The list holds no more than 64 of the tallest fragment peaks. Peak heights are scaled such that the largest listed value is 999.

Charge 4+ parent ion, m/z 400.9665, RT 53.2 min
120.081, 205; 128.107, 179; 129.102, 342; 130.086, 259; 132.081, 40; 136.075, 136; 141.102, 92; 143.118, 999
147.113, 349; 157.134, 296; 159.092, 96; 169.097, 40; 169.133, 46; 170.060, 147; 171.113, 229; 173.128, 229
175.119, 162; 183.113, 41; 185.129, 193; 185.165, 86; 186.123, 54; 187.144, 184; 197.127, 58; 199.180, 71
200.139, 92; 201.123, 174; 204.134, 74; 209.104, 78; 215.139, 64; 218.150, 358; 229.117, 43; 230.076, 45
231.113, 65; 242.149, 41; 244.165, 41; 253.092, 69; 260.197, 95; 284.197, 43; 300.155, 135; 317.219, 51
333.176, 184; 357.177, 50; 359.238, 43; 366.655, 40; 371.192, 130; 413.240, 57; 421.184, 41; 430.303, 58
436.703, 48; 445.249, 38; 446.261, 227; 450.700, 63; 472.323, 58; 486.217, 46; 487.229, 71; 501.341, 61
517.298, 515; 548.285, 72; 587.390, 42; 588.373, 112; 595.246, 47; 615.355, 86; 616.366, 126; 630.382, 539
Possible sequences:
#1 VTPAHDINDHALGLK 98%
Modified residues: none
Calculated monoisotopic mass: 1599.8369 Da
Precursor error: -0.0 ppm
Bond coverage: 6 of 14
Measured neutral mass: 1599.837 Da
Stretches of unproven order: V1-T2, P3-H10
Labelled peaks:
120.081, 205 = ?; 128.107, 179 = ?; 129.102, 342 = y1-H2O; 130.086, 259 = y1-NH3; 132.081, 40 = ?; 136.075, 136 = ?; 141.102, 92 = ?; 143.118, 999 = ?
147.113, 349 = y1; 157.134, 296 = ?; 159.092, 96 = ?; 169.097, 40 = ?; 169.133, 46 = ?; 170.060, 147 = ?; 171.113, 229 = ?; 173.128, 229 = a2
175.119, 162 = ?; 183.113, 41 = b2-H2O; 185.129, 193 = ?; 185.165, 86 = ?; 186.123, 54 = ?; 187.144, 184 = ?; 197.127, 58 = ?; 199.180, 71 = ?
200.139, 92 = ?; 201.123, 174 = b2; 204.134, 74 = ?; 209.104, 78 = ?; 215.139, 64 = ?; 218.150, 358 = ?; 229.117, 43 = ?; 230.076, 45 = ?
231.113, 65 = ?; 242.149, 41 = ?; 244.165, 41 = ?; 253.092, 69 = ?; 260.197, 95 = y2; 284.197, 43 = ?; 300.155, 135 = ?; 317.219, 51 = y3
333.176, 184 = ?; 357.177, 50 = ?; 359.238, 43 = ?; 366.655, 40 = ?; 371.192, 130 = ?; 413.240, 57 = ?; 421.184, 41 = ?; 430.303, 58 = y4
436.703, 48 = ?; 445.249, 38 = ?; 446.261, 227 = ?; 450.700, 63 = ?; 472.323, 58 = ?; 486.217, 46 = ?; 487.229, 71 = ?; 501.341, 61 = y5
517.298, 515 = ?; 548.285, 72 = ?; 587.390, 42 = ?; 588.373, 112 = ?; 595.246, 47 = ?; 615.355, 86 = ?; 616.366, 126 = ?; 630.382, 539 = ?

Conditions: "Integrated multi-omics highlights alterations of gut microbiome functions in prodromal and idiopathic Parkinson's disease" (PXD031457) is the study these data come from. Sample conditions: organism: human gut metagenome; material: feces. The peptides come from proteins digested with trypsin. The mass spectrometer used for acquisition was Q Exactive HF.